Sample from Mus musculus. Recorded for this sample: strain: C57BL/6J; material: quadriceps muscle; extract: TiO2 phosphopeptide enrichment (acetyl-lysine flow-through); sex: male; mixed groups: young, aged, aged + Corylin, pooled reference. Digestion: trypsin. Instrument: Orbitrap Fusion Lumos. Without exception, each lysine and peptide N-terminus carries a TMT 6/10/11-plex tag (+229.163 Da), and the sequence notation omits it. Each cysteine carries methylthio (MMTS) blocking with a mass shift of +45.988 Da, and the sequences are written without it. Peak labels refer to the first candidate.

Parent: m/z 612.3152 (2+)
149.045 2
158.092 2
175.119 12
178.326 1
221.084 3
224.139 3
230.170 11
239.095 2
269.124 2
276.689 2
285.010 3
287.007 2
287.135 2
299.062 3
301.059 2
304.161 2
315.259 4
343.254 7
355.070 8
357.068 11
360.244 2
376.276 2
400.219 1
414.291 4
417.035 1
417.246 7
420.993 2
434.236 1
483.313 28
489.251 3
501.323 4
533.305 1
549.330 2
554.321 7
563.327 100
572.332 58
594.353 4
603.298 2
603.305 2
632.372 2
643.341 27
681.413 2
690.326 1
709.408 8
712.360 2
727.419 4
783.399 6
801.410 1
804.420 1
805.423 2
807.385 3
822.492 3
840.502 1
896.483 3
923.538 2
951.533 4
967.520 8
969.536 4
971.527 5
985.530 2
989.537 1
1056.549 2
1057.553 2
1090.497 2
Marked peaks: y_1 175.12; y_2 304.16; y_3 417.25; y_5 643.34; b_1 343.25; b_2 414.29; b_5 807.39; y_1-17 158.09; y_2-17 287.14; y_3-17 400.22; y_6-98 712.36; y_7-98 783.40; b_3-98 483.31; b_5-98 709.41; b_6-98 822.49; b_7-98 951.53; a_1 315.26; precursor-98^2 563.33; precursor-18^2 603.31; cleaved tag 230.17
Suggested sequence: LAS(ph)PELER
Match probability: 99%
Lower-ranked matches: none found
Modifications: phosphorylation on S3 | Error: -0.3 ppm | Share of listed intensity explained: 57% | Bond coverage: 6 of 7 | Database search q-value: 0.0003 | Measured neutral mass: 1222.616 Da